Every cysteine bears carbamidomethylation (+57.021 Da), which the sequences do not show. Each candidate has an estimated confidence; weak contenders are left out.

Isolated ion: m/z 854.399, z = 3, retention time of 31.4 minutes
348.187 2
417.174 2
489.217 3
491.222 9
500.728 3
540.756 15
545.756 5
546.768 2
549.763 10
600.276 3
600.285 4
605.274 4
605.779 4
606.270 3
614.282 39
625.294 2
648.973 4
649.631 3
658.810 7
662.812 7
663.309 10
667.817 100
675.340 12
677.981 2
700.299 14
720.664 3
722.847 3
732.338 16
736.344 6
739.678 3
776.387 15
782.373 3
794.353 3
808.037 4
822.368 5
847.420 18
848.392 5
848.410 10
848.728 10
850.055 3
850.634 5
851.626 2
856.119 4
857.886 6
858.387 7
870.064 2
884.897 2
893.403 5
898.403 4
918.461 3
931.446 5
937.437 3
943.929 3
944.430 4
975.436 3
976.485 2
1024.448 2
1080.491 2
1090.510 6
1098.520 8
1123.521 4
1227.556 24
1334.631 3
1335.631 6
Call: AETHNFPTTVEPFN(+0.98)GAATGSGGEIR
ID confidence: 85%
Competing matches: anything else - 15%
Modifications: deamidation on N14 | Calculated mass: 2560.1830 Da | Bonds covered: 10 of 24 | Measured neutral mass: 2560.175 Da
Matched peaks: int(PFN(+0.98)G) at 417.174, b9-H2O++ at 491.222, b10-H2O++ at 540.756, y12++ at 545.756, b10++ at 549.763, b11-H2O++ at 605.274, b11-H2O++ 13C at 605.779, b11++ at 614.282, y14-H2O++ at 658.810, b12++ at 662.812, b12++ 13C at 663.309, y14++ at 667.817, y7 at 675.340, b6 at 700.299, y15++ at 732.338, b13++ at 736.344, y8 at 776.387, b15++ at 822.368, y9 at 847.420, precursor-H2O+++ at 848.392, precursor-NH3+++ at 848.728, b16++ at 857.886, b16++ 13C at 858.387, b17-NH3++ at 884.897, b17++ at 893.403, b8 at 898.403, y10 at 918.461, y19++ at 931.446, b18++ at 943.929, b18++ 13C at 944.430, y12 at 1090.510, b10 at 1098.520, b11 at 1227.556, y14 at 1334.631

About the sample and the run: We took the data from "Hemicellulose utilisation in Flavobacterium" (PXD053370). Source organism: Flavobacterium sp. F52. Cleaved with trypsin. Instrument for these spectra: Orbitrap Fusion.